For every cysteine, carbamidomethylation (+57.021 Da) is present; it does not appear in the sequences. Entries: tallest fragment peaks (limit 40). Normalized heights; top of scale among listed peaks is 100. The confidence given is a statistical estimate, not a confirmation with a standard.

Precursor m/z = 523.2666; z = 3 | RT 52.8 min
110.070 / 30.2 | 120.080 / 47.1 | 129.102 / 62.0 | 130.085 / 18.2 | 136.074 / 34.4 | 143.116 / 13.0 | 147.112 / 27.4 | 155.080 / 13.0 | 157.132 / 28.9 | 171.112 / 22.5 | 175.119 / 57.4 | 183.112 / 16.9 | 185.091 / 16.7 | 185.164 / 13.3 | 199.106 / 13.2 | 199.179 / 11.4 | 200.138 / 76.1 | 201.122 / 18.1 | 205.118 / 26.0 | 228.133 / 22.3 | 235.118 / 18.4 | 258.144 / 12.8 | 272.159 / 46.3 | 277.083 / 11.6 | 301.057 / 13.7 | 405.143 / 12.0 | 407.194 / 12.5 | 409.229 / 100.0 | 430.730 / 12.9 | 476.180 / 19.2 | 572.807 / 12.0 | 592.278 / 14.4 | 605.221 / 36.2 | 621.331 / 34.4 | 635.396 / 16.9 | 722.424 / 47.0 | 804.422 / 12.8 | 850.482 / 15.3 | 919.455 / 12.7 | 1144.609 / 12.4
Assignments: 175.12 = y1, 409.23 = y3, 205.12 = y3 2+, 635.40 = y5, 722.42 = y6, 850.48 = y7, 277.08 = b2, 405.14 = b3, 476.18 = b4, 605.22 = b5, 110.07 = H immonium
First choice: M(+15.99)EQAEIQSLLPHR, 99%
Mods: oxidation on M1
Formula: C66H110N20O22S
Theoretical neutral mass: 1566.7824 Da
Bond coverage: 9 of 12
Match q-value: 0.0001
Protein: 3-hydroxyacyl-[acyl-carrier-protein] dehydratase FabZ (fabZ, A0A0K2GGH0)
Protein positions: 1-13
Protein's organism: Nitrospira moscoviensis
Stretches of unproven order: M1-E2, P11-H12

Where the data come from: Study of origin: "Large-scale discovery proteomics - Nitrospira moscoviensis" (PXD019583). The sample is from Nitrospira moscoviensis. The sample: run type: fraction series; strain: M-1; genome: NZ_CP011801.1; material: cells; medium: NOB mineral salts medium with nitrite; setting: membrane bioreactor, steady state; extract: soluble protein fraction, high pH reversed-phase fractionated; fraction: high pH fraction 4. The digesting enzyme was trypsin. The data come from Q Exactive.